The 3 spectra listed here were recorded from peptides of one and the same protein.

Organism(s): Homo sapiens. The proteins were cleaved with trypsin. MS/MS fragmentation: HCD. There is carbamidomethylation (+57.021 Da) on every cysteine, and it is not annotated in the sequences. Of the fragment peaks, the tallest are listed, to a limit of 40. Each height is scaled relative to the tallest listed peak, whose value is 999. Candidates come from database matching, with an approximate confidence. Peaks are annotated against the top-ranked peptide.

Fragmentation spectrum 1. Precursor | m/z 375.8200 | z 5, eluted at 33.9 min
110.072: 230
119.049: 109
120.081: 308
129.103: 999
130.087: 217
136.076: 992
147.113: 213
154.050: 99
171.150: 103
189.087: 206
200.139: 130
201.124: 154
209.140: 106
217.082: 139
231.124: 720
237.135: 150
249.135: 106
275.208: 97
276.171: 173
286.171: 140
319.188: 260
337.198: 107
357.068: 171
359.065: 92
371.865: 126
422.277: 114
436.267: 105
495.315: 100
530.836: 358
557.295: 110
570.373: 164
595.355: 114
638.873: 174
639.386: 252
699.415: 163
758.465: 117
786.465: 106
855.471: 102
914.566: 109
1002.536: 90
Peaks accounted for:
ion	m/z
y1	147.113
y2	275.208
y3	422.277
y8 2+	495.315
y9 2+	530.836
y10 2+	595.355
y11 2+	638.873
b2	200.139
b3	337.198
b4	436.267
b10 2+	557.295
b10 3+	371.865
y1-H2O	129.103
y1-NH3	130.087
b3-H2O	319.188
int(SE-CO)	189.087
int(HV-CO)	209.140
int(SE)	217.082
int(HV)	237.135
int(FK)	276.171
immonium H	110.072
immonium F	120.081
immonium Y	136.076
Best candidate: AKHVYSEAARVLQFKK
Certainty: fairly high, 90%
Alternative assignments: nothing close

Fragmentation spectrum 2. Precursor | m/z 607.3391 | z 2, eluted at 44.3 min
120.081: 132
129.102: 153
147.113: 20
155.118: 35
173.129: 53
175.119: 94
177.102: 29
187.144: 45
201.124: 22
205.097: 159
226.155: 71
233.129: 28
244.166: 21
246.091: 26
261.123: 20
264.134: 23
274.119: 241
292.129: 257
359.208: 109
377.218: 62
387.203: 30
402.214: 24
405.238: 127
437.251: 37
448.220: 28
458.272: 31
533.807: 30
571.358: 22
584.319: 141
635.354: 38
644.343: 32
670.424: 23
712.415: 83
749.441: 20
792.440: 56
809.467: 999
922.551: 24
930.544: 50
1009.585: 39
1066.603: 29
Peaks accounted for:
ion	m/z
y1	175.119
y3	437.251
y4	584.319
y5	712.415
y6	809.467
y6 2+	405.238
y7	922.551
y8	1009.585
y9	1066.603
y9 2+	533.807
b2	205.097
b3	292.129
y6-NH3	792.440
b3-H2O	274.119
b4-H2O	387.203
a2	177.102
a3	264.134
int(SI-CO)	173.129
int(SI)	201.124
int(PK)	226.155
int(PKFYV)	635.354
immonium F	120.081
Best candidate: FGSIPKFYVR
Certainty: high, 99%
Alternative assignments: nothing close

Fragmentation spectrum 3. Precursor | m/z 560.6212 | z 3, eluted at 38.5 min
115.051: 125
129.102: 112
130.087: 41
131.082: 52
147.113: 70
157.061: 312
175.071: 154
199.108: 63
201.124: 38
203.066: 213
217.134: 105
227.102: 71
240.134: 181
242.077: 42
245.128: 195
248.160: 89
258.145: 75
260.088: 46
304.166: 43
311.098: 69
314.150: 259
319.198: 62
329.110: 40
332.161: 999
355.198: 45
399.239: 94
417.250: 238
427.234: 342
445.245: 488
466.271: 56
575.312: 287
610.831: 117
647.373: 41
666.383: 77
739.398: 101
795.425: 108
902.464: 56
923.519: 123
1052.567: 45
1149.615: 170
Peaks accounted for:
ion	m/z
y1	147.113
y2	248.160
y3	319.198
y4	466.271
y6	666.383
y7	795.425
y8	923.519
y9	1052.567
y10	1149.615
y10 2+	575.312
y11 2+	610.831
y14 2+	739.398
b2	203.066
b3	260.088
y1-H2O	129.102
y1-NH3	130.087
b3-H2O	242.077
b4-H2O	329.110
a2	175.071
int(GSL-H2O)	240.134
int(GSL)	258.145
int(PEK)	355.198
Best candidate: SDGSLAPEKQ(deam)SLFATK
Certainty: high, 99%
Alternative assignments: nothing close

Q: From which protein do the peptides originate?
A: N-acetylgalactosamine kinase (GALK2, Q01415).

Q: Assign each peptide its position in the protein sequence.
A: FGSIPKFYVR (30-39), AKHVYSEAARVLQFKK (332-347), SDGSLAPEKQSLFATK (432-447).

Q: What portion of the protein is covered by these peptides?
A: Together they cover 42 out of 458 residues (9%).